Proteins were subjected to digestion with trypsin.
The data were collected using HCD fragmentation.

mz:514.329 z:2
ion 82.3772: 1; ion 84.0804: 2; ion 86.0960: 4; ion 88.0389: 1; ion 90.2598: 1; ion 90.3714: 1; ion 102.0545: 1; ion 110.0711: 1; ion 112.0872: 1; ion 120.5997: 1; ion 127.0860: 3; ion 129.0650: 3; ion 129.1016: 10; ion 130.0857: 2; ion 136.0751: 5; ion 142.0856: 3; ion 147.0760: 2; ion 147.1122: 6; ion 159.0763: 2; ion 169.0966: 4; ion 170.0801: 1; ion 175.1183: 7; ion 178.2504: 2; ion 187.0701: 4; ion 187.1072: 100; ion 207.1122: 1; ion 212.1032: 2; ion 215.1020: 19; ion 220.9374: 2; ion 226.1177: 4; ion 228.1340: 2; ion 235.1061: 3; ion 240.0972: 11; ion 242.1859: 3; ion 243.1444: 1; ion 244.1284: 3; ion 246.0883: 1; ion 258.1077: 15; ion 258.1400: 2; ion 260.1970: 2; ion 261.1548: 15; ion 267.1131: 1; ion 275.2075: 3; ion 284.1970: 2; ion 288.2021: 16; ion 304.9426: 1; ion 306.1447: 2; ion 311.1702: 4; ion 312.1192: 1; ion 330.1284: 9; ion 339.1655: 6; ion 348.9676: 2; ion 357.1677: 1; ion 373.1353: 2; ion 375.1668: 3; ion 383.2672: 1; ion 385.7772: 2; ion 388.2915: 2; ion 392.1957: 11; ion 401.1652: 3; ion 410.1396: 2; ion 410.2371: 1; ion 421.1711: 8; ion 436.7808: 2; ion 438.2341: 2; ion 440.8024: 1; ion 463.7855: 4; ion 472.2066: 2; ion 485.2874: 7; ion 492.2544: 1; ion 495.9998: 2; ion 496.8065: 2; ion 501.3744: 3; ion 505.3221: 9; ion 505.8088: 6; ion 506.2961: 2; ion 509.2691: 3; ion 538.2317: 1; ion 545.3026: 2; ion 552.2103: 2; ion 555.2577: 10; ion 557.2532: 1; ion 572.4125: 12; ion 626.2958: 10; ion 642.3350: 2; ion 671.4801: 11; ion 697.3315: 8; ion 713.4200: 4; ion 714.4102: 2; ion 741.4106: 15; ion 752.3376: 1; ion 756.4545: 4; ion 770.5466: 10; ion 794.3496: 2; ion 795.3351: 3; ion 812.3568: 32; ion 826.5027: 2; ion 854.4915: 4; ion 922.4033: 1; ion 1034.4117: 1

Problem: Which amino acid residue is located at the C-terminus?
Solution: Lysine, K.

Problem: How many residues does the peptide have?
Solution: The peptide has 9 residues.

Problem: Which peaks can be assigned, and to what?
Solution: 147.11 (y(1)+ +K), 275.21 (y(2)+ +K), 388.29 (y(3)+ +I), 501.37 (y(4)+ +I), 572.41 (y(5)+ +A), 671.48 (y(6)+ +V), 770.55 (y(7)+ +V), 385.78 (y(7)++), 258.11 (b(2)+ +EQ), 129.10 (y(1)-H2O+), 130.09 (y(1)-NH3+), 240.10 (b(2)-H2O+), 339.17 (b(3)-H2O+), 438.23 (b(4)-H2O+), 509.27 (b(5)-H2O+), 102.05 (a(1)+), 505.32 (parent-H2O++), 284.20 (internal VAI), 383.27 (internal VVAI), 84.08 (Imm-K-NH3), 86.10 (Imm-L/I)

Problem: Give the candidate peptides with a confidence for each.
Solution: EQVVAIIKK - 99%

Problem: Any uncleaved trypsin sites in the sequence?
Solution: missed=1; after K8.